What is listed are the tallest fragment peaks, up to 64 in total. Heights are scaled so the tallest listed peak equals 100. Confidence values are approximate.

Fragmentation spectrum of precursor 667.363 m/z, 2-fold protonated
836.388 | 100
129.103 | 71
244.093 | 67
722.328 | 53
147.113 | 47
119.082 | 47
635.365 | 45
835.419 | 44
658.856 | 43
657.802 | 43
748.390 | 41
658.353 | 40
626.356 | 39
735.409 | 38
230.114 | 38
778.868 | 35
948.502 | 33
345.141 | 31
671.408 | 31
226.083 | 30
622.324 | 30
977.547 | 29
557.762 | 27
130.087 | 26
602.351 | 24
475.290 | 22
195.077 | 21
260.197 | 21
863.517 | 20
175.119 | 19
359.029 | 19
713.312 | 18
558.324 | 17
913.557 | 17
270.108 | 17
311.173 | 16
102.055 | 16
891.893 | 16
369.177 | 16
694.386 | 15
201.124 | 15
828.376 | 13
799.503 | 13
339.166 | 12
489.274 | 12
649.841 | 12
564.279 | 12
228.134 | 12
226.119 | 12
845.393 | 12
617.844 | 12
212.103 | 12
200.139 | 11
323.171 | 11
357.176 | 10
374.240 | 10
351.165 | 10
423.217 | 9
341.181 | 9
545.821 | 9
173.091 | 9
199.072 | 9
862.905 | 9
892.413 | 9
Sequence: ENLNKLM(+15.99)TNLK
Match confidence: very strong, 99%
PTMs: oxidation on M7; Calculated monoisotopic mass: 1332.7071 Da; Share of listed intensity explained: 41%; Bonds covered: 8 of 10; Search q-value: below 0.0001; Residues the ladder does not order: E1-N2, N4-K5
Identified fragments: 129.103 -> y(1)-H2O | 244.093 -> b(2) | 147.113 -> y(1) | 635.365 -> prec-CH4SO²⁺ | 658.856 -> prec-H2O²⁺+i | 658.353 -> prec-H2O²⁺ | 735.409 -> y(6) | 671.408 -> y(6)-CH4SO | 226.083 -> b(2)-H2O | 622.324 -> y(5) | 977.547 -> y(8) | 130.087 -> y(1)-NH3 | 475.290 -> y(4) | 260.197 -> y(2) | 558.324 -> y(5)-CH4SO | 102.055 -> a(1) | 694.386 -> b(6)-H2O | 799.503 -> y(7)-CH4SO | 339.166 -> b(3)-H2O | 489.274 -> y(8)²⁺ | 357.176 -> b(3) | 374.240 -> y(3) | 545.821 -> y(9)²⁺

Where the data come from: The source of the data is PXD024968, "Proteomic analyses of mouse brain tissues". The biological source of the sample is Mus musculus. Proteins were subjected to digestion with trypsin. Fragmentation was carried out by HCD, with Q Exactive HF as the instrument.